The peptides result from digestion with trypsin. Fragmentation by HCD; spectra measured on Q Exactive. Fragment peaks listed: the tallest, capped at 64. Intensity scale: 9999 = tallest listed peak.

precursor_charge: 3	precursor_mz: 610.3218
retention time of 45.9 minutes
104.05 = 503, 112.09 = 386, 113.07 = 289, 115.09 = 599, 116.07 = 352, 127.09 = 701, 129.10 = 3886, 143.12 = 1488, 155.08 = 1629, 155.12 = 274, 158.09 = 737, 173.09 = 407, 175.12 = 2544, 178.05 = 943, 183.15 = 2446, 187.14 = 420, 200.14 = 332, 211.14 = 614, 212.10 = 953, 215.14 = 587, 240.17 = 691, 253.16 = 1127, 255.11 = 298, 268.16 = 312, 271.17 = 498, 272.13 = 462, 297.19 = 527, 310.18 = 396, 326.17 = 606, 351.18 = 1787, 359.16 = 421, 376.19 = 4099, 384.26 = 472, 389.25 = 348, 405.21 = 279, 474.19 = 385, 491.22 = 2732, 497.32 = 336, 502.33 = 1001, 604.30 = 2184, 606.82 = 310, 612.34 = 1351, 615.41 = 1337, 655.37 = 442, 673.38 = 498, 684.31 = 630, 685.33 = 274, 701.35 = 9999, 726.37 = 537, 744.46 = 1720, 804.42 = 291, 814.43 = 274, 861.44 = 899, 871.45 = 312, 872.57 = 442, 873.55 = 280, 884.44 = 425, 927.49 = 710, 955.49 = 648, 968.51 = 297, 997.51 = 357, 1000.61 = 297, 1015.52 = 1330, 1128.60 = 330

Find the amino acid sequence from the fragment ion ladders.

For precursor m/z 610.3218 and charge 3+: neutral mass 1827.944 Da.

Here is the y series, read from the C-terminus and starting from water plus a proton (19.018):
y1 175.12: +156.10 = R
y3 376.19: +201.07 = a gap that fits N + S (order open)
y4 491.22: +115.03 = D
y5 604.30: +113.08 = L/I
y6 701.35: +97.05 = P
y7 814.43: +113.08 = L/I
y8 871.45: +57.02 = G
y9 968.51: +97.06 = P
MH+ minus the last y ion: 860.44 = an unresolved gap

b ladder, read from the N-terminal end, beginning with a proton (1.007):
b2 200.14: +199.13 = a gap that fits A + K (order open)
b3 271.17: +71.03 = A
b4 384.26: +113.09 = L/I
b(n) 673.38: +289.12 = an unresolved gap
b(n) 804.42: +131.04 = M
b(n) 861.44: +57.02 = G
b(n) 1015.52: +154.08 = a gap that fits G + P (order open)
b(n) 1128.60: +113.08 = L/I

Reading, N- to C-terminus: {199.13}AL{289.12}MGPGLPLD{201.07}R (unresolved stretches are given as masses). Read L as L or I.

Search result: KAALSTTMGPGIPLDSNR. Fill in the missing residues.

199.13 Da is KA, whose residues add up to 199.132.
289.12 Da is STT, whose residues add up to 289.127.
201.07 Da is SN, whose residues add up to 201.075.
The peptide's calculated mass is 1827.951 Da.

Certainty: 0.99
Marked peaks: 175.12 (y1), 376.19 (y3), 491.22 (y4), 604.30 (y5), 701.35 (y6), 351.18 (y6²⁺), 814.43 (y7), 871.45 (y8), 968.51 (y9), 200.14 (b2), 271.17 (b3), 384.26 (b4), 673.38 (b7), 804.42 (b8), 861.44 (b9), 1015.52 (b11), 1128.60 (b12), 158.09 (y1-NH3), 272.13 (y2-NH3), 359.16 (y3-NH3), 474.19 (y4-NH3), 253.16 (b3-H2O), 127.09 (b3-H2O²⁺), 655.37 (b7-H2O), 997.51 (b11-H2O), 155.08 (int GP), 183.15 (int IP-CO), 211.14 (int IP), 212.10 (int GPG), 268.16 (int PGI), 326.17 (int PLD), 104.05 (imm M), 112.09 (imm R-NH3)